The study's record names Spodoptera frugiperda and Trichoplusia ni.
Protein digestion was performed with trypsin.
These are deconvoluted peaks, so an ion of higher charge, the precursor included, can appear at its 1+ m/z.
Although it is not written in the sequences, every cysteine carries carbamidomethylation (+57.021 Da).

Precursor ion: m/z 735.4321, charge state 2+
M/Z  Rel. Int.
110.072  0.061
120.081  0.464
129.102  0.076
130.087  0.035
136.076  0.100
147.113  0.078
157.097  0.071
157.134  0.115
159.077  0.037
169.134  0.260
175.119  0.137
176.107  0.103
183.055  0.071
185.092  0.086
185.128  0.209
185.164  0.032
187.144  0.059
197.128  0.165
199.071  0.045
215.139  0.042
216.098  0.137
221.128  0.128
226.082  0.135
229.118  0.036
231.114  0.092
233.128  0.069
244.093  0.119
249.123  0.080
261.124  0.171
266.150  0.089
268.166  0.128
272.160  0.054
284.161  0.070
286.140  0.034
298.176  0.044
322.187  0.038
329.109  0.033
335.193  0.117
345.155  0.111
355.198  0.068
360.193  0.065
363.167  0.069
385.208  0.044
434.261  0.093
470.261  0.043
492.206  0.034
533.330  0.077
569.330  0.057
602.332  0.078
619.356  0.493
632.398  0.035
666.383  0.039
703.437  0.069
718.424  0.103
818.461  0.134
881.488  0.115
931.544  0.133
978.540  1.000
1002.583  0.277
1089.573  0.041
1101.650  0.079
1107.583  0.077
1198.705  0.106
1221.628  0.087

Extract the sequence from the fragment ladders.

Precursor m/z = 735.4321, charge = 2+, neutral mass = 1468.850 Da.

y ladder, read from the C-terminal end, beginning with water plus a proton (19.018):
y1 147.113: +128.095 = K
y3 335.193: +188.080 = a gap (could be G + M, or S + T, in either order)
y4 434.261: +99.068 = V
y5 533.330: +99.069 = V
y6 632.398: +99.068 = V
y7 703.437: +71.039 = A
y8 818.461: +115.024 = D
y9 931.544: +113.083 = L/I
y10 1002.583: +71.039 = A
y11 1101.650: +99.067 = V
y12 1198.705: +97.055 = P
Interval from the last y ion to the full peptide (MH+): 271.15 = a gap that this step does not resolve

Reading the b ions from the N-terminus, with a proton (1.007) as the start:
b2 185.128: +184.121 = a gap (could be A + L/I, in either order)
b3 272.160: +87.032 = S

These steps get as far as [184.121 Da]SPVALDAVVV[188.080 Da]K, leaving the gaps open. L = Leu or Ile.

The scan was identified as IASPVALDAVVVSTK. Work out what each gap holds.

IA accounts for the 184.121 gap (calc. 184.121).
ST accounts for the 188.080 gap (calc. 188.080).
Whole peptide: calculated 1468.850 Da, measured 1468.850.

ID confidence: very high, 99%
Marked peaks: 147.113 is y1, 335.193 is y3, 434.261 is y4, 533.330 is y5, 632.398 is y6, 703.437 is y7, 818.461 is y8, 931.544 is y9, 1002.583 is y10, 1101.650 is y11, 1198.705 is y12, 185.128 is b2, 272.160 is b3, 129.102 is y1-18, 130.087 is y1-17, 157.134 is a2, 266.150 is internal-SPV-18, 268.166 is internal-PVA, 284.161 is internal-SPV, 286.140 is internal-DAV, 355.198 is internal-ASPV, 385.208 is internal-DAVV